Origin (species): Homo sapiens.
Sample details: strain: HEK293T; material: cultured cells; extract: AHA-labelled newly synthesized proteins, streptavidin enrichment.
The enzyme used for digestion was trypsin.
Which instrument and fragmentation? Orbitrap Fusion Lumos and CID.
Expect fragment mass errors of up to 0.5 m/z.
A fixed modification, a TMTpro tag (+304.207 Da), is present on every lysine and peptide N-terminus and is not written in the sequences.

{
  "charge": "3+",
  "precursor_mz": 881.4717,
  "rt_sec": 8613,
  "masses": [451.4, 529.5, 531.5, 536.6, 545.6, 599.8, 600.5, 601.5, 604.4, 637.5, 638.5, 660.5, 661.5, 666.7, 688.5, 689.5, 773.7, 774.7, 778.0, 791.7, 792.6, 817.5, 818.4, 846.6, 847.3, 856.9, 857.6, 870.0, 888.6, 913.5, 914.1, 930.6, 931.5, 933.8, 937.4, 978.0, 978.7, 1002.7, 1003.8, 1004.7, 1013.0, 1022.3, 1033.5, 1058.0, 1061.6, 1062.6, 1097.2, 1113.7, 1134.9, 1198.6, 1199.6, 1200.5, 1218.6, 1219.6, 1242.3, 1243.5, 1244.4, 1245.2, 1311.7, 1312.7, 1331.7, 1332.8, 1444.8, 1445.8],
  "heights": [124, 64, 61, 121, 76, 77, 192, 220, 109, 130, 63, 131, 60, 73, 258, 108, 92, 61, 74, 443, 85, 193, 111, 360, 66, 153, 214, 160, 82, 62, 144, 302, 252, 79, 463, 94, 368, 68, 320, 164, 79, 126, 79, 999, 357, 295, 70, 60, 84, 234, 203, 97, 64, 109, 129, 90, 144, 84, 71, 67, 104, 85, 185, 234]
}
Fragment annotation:
  791.7 b11++
  1061.6 y9+
  930.6 y8+
  1062.6 y9+ isotope
  688.5 y6+
  1198.6 y10+
  601.5 y5+
  1199.6 y10+ isotope
  817.5 y7+
  1444.8 b10+
  856.9 b12++
  660.5 b3+
  818.4 y7+ isotope
  689.5 y6+ isotope
  1331.7 b9+
  978.0 b14++
  773.7 b4+
  1332.8 b9+ isotope
  1134.9 b17++
  888.6 b5+
  599.8 y10++
  1311.7 y11+
  1002.7 b6+
  1312.7 y11+ isotope
  1218.6 b8+
  531.5 b2+
  661.5 b3+ isotope
Interpretation: LLEIDNSELLHMLESPESLR
Match confidence: 99%
Competing matches: none
Modified residues: only the fixed ones; Share of listed intensity explained: 41%; Backbone bonds with an ion: 14 of 19; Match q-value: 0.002; Order not shown by the fragments: L1-L2, S7-E8, P16-E17, S18-R20